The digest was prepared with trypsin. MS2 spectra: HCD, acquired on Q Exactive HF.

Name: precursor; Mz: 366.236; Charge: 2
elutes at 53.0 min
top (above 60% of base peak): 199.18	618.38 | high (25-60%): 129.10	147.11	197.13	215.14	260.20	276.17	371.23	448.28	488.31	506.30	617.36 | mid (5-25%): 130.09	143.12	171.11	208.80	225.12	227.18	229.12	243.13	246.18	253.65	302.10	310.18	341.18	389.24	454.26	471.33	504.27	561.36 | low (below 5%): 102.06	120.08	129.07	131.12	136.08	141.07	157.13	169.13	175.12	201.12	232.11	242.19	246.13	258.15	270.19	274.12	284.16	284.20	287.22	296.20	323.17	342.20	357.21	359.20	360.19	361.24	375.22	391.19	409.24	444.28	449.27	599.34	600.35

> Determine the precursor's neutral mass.
Subtract 1.00728 from the m/z and multiply the result by 2: 730.457 Da.

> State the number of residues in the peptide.
The peptide has 7 residues.

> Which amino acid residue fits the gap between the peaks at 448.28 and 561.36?
Gap: 113.08 | Match: leucine or isoleucine (L/I) | Residue mass: 113.08

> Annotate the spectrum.
618.38	y6
260.20	y2
147.11	y1
129.10	y1-18
371.23	b4
448.28	y4
130.09	y1-17
561.36	y5
171.11	b2
143.12	a2
454.26	b5-18
361.24	y3
242.19	y2-18
284.20	b3
258.15	int(GIS)

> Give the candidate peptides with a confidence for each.
LGISTIK (confidence 0.99)

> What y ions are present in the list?
y1, y2, y3, y4, y5 and y6.

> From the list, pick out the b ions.
b2, b3 and b4.